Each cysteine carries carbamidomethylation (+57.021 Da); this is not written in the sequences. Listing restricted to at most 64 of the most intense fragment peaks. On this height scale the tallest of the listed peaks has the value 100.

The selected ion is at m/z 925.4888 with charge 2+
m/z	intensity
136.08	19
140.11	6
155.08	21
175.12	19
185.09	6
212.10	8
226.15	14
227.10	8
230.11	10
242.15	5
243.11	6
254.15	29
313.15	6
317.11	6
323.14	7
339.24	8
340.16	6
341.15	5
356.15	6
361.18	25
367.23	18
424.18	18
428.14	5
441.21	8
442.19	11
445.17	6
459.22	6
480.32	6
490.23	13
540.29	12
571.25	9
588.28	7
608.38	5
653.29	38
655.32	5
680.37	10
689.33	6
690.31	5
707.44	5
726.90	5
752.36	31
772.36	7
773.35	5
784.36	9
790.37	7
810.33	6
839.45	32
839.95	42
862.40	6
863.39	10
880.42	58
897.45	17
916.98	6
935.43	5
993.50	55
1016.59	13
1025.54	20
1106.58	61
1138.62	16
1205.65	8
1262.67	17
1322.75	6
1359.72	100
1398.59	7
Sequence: ATPEEK[Propionyl]LKLEDFFAR
Reliability: 90%
Calculated monoisotopic mass: 1848.9622 Da
Precursor mass error: +0.5 ppm
Explained intensity: 28%
Bond coverage: 9 of 14
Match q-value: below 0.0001
Protein: Glucose-6-phosphate 1-dehydrogenase (G6PD, P11413)
Position in protein: 90-104
Taxon: Homo sapiens
Observed mass: 1848.963 Da
Order taken from the database: A1-T2, P3-E5, F12-A14
Identified fragments: 155.08 b2-H2O, 175.12 y1, 242.15 a3, 356.15 PEE internal, 540.29 y4, 655.32 y5, 784.36 y6, 839.45 y13 2+, 839.95 y13 2+ 13C, 880.42 y7-NH3, 897.45 y7, 916.98 precursor-NH3 2+, 1025.54 y8, 1138.62 y9, 1322.75 y10

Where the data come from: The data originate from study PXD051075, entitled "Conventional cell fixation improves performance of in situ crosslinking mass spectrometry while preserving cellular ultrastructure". The study's record names Escherichia coli and Homo sapiens. Proteolysis: trypsin. Acquisition: HCD on Orbitrap Eclipse.